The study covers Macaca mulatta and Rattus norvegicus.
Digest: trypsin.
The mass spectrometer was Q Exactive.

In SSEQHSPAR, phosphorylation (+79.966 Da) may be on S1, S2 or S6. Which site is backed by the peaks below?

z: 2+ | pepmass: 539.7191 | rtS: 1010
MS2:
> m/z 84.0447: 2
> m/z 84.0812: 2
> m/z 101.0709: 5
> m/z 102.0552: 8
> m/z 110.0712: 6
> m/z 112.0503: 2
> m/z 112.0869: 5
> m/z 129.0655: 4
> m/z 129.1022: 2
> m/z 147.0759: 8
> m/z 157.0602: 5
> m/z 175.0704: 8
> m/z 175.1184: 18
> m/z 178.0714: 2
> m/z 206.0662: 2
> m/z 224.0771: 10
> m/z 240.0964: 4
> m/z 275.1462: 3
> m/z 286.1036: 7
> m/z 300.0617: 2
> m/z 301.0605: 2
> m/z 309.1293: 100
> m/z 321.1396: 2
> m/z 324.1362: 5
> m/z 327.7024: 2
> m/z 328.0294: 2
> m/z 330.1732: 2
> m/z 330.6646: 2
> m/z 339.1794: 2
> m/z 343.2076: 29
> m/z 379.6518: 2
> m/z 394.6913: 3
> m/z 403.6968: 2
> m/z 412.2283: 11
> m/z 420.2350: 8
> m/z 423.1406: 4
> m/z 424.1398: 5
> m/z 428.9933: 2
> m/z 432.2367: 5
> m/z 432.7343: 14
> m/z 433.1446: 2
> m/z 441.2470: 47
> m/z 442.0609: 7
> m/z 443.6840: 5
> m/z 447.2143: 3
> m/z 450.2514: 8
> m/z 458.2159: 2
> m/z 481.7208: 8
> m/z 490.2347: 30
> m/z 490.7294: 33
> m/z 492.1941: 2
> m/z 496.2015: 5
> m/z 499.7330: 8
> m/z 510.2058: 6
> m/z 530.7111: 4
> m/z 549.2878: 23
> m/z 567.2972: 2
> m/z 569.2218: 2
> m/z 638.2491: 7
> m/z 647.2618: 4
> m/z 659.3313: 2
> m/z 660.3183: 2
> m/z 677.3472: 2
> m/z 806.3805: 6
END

The site is S6: SSEQHS[Phospho]PAR. Localization to S6 is in line with b2 at 175.0704, y5^2 at 324.1362 and y4 at 510.2058; localization to S2 is not. The signal assigned to b2 at 175.0704, y5^2 at 324.1362 and y4 at 510.2058 is compatible with S6 and not with S1.

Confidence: very high
Peak assignments: 175.1184 -> y1, 343.2076 -> y3, 510.2058 -> y4, 647.2618 -> y5, 324.1362 -> y5^2, 496.2015 -> y8^2, 175.0704 -> b2, 412.2283 -> y4-H3PO4, 492.1941 -> y4-H2O, 549.2878 -> y5-H3PO4, 275.1462 -> y5-H3PO4^2, 677.3472 -> y6-H3PO4, 339.1794 -> y6-H3PO4^2, 379.6518 -> y6-NH3^2, 806.3805 -> y7-H3PO4, 403.6968 -> y7-H3PO4^2, 443.6840 -> y7-H2O^2, 447.2143 -> y8-H3PO4^2, 157.0602 -> b2-H2O, 286.1036 -> b3-H2O, 638.2491 -> b6-H3PO4, 147.0759 -> a2, 490.7294 -> precursor-H3PO4^2, 530.7111 -> precursor-H2O^2, 84.0447 -> imm(E-H2O), 101.0709 -> imm(Q), 102.0552 -> imm(E), 110.0712 -> imm(H), 112.0869 -> imm(R-NH3)